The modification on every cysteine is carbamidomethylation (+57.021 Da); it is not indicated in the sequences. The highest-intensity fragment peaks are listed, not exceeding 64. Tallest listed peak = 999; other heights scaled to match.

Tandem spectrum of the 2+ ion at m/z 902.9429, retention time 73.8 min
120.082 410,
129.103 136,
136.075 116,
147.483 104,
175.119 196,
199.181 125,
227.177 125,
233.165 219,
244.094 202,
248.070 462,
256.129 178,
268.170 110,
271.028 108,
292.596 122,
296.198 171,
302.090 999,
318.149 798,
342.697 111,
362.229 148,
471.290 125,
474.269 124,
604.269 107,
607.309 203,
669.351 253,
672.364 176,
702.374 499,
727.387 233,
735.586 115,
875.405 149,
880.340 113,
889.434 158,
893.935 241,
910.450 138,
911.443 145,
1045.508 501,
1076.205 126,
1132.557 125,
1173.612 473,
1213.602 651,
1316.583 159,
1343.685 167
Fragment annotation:
175.119: y1
474.269: y4
702.374: y6
1045.508: y9
1173.612: y10
672.364: y12(2+)
248.070: b2
875.405: b8
893.935: precursor-H2O(2+)
Best match: SCVDGLKDLDVEGIER (confidence 0.99)
PTMs: only the fixed ones | Calculated monoisotopic mass: 1803.8673 Da | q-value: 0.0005 | From protein: At1g15230/F9L1_18 (At1g15230, Q9XI45) | Residues: 115-130 | Species: Arabidopsis thaliana | Precursor neutral mass: 1803.871 Da

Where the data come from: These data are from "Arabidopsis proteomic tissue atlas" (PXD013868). Sample source (organism): Arabidopsis thaliana. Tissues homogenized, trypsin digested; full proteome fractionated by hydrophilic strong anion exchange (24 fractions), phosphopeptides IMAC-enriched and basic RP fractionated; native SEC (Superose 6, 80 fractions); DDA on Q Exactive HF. Experimental condition: strain: Columbia-0; genotype: wild type. Proteolytic enzyme: trypsin. Spectra from Q Exactive HF, fragmentation method HCD.